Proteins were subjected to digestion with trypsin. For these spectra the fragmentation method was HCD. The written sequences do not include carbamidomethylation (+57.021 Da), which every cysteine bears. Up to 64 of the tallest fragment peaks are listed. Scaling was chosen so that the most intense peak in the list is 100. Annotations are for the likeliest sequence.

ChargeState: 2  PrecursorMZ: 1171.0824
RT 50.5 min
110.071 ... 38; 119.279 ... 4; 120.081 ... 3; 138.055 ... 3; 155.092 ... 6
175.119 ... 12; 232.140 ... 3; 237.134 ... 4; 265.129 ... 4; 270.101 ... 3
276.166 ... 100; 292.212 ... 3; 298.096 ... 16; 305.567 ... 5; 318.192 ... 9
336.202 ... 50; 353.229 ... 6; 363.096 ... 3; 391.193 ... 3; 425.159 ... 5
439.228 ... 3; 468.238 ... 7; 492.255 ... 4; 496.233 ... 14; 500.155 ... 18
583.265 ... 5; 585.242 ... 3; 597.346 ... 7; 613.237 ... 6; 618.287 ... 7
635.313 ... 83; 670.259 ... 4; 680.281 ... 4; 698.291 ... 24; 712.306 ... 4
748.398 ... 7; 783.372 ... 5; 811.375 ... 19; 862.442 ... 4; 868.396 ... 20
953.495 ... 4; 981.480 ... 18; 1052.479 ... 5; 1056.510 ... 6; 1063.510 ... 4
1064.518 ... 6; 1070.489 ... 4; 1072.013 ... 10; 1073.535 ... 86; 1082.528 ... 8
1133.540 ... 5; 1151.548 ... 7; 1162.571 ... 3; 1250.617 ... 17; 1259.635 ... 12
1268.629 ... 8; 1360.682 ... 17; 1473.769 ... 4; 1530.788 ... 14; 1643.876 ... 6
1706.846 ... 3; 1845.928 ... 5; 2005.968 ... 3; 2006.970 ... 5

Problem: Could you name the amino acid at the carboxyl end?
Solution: R = arginine.

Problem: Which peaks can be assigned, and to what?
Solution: imm H 110.07, imm F 120.08, y1 175.12, internal VH 237.13, internal HC-CO 270.10, y2 276.17, internal HC 298.10, b3-H2O 318.19, b3 336.20, internal CSD 363.10, y3 391.19, internal PNNI 439.23, a4 468.24, b4 496.23, internal HCSD 500.16, b5 583.27, y5-NH3 618.29, y5 635.31, b6-H2O 680.28, b6 698.29, y6 748.40, b7 811.38, y7 862.44, b8 868.40, b9 981.48, y9-NH3 1056.51, y19-NH3++ 1063.51, b10-H2O 1064.52, y19++ 1072.01, y9 1073.54, b10 1082.53, b11-H2O 1151.55, parent-NH3++ 1162.57, b12-H2O 1250.62, y11 1259.64, b12 1268.63, y12 1360.68, y13 1473.77, y14 1530.79, y15 1643.88, b16 1706.85, y17 1845.93, y18 2005.97, y18 M+1 2006.97

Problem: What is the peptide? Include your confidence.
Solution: {"VVHCSDLGLTSVPNNIPFDTR": "confident, 99%"}

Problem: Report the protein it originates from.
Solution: Asporin (Aspn, Q99MQ4), residues 78 to 98.